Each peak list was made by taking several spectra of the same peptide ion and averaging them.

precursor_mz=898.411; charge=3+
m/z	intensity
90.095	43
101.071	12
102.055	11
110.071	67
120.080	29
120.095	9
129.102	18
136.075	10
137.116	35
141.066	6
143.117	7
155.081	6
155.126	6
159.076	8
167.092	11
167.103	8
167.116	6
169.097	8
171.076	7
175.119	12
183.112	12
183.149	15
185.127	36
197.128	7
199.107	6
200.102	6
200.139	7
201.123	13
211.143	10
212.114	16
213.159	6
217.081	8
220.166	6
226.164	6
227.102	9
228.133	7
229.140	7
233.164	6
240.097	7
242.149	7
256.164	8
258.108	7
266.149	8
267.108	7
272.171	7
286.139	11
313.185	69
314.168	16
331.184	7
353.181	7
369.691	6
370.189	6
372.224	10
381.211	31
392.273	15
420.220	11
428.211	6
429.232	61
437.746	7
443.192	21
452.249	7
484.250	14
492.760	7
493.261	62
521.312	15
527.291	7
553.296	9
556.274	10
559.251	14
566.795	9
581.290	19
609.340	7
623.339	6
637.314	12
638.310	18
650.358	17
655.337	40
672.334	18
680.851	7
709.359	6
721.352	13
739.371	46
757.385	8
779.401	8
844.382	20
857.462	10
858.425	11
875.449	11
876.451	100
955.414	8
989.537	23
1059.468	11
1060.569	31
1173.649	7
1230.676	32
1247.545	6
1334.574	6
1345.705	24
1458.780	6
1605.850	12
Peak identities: {"y1": 185.127, "y2": 313.185, "y3": 428.211, "y4": 559.251, "y5": 672.334, "y7": 844.382, "y9": 1059.468, "y11": 1247.545, "y12": 1334.574, "b2": 211.143, "b6": 553.296, "y1-H2O": 167.116, "y8-NH3": 955.414, "a2": 183.149, "imm(Q)": 101.071}
Putative peptide: LPPASSSTTSGASNTSSTSQGDIMDQR[Label:13C(6)15N(4)] (fairly high)
Molecular formula: C99[13C]6H175N29[15N]4O47S | Theoretical neutral mass: 2692.2121 Da | Share of listed intensity explained: 16% | Species: Escherichia coli | Residues the ladder does not order: L1-P2, P3-S6, S7-T15, S17-T18, S19-Q20, G21-D22

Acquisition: The sample was prepared from Escherichia coli. The spectra were recorded with HCD fragmentation.